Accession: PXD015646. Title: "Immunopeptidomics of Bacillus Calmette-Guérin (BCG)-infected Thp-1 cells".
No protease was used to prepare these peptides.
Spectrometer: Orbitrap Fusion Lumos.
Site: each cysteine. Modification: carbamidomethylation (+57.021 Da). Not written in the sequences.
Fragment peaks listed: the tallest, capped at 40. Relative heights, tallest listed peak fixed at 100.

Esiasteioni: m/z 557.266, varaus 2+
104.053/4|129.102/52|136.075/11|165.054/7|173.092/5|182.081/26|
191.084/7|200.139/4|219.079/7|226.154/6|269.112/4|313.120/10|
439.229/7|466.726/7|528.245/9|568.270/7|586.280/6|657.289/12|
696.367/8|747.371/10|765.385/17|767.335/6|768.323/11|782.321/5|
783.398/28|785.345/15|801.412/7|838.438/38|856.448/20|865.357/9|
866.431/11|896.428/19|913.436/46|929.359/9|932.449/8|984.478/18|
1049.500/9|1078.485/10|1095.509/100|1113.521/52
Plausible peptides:
* EAKQEKSMY (high)
Molecular formula: C47H76N12O17S | Monoisotopic mass: 1112.5172 Da | Intensity explained: 50% | Cleavages seen: 7 of 8 | Protein: Zinc finger protein 770 (ZNF770, Q6IQ21)
Peak identities:
104.053/4 [imm M]|129.102/52 [?]|136.075/11 [imm Y]|165.054/7 [?]|173.092/5 [a2]|182.081/26 [y1]|
191.084/7 [internal SM-CO]|200.139/4 [internal AK]|219.079/7 [internal SM]|226.154/6 [?]|269.112/4 [?]|313.120/10 [y2]|
439.229/7 [b4-H2O]|466.726/7 [b8 2+]|528.245/9 [y4]|568.270/7 [b5-H2O]|586.280/6 [b5]|657.289/12 [y5]|
696.367/8 [b6-H2O]|747.371/10 [?]|765.385/17 [?]|767.335/6 [y6-H2O]|768.323/11 [y6-NH3]|782.321/5 [?]|
783.398/28 [b7-H2O]|785.345/15 [y6]|801.412/7 [b7]|838.438/38 [?]|856.448/20 [?]|865.357/9 [?]|
866.431/11 [?]|896.428/19 [?]|913.436/46 [y7]|929.359/9 [?]|932.449/8 [b8]|984.478/18 [y8]|
1049.500/9 [?]|1078.485/10 [?]|1095.509/100 [?]|1113.521/52 [parent]